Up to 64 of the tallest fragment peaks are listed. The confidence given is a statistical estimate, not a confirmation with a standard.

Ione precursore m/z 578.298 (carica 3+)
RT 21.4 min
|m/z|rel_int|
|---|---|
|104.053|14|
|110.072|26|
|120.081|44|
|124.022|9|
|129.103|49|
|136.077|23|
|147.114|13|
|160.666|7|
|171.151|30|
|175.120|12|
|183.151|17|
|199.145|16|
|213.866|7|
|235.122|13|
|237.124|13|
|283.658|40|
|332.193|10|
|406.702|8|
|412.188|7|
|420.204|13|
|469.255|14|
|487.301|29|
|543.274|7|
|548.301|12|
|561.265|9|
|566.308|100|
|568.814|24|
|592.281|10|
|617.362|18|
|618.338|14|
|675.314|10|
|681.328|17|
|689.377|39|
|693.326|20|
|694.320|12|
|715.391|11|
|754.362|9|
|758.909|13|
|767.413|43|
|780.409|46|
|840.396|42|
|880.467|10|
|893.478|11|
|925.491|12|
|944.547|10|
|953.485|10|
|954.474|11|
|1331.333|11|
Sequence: ADNKYTFIVDPHANK (99%)
Modified residues: none | Calculated mass: 1731.8580 Da | Intensity explained: 56% | Bonds covered: 9 of 14 | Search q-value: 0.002 | Cleavage: one end was not made by the enzyme
Interpreted peaks: y1 (147.114), y3 (332.193), y4 (469.255), y5 (566.308), y5 2+ (283.658), y6 (681.328), y7 (780.409), y8 (893.478), b5 (592.281), b6 (693.326), b7 (840.396), b8 (953.485), y1-H2O (129.103), b4-NH3 (412.188), b6-H2O (675.314), a8 (925.491), int. PH (235.122), int. PHAN (420.204), imm(H) (110.072), imm(F) (120.081), imm(Y) (136.077)

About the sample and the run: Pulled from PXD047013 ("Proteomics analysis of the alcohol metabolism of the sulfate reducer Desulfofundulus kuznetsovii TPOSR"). organism=Desulfofundulus sp. TPOSR. Conditions of this sample: strain: TPOSR (DSM 110707); genome: GCF_011393055.1; material: cells; treatment: lactate (20 mM) as electron donor; time: mid-exponential phase. Digestion of the proteins employed trypsin. Which instrument and fragmentation? Orbitrap Exploris 480 and HCD.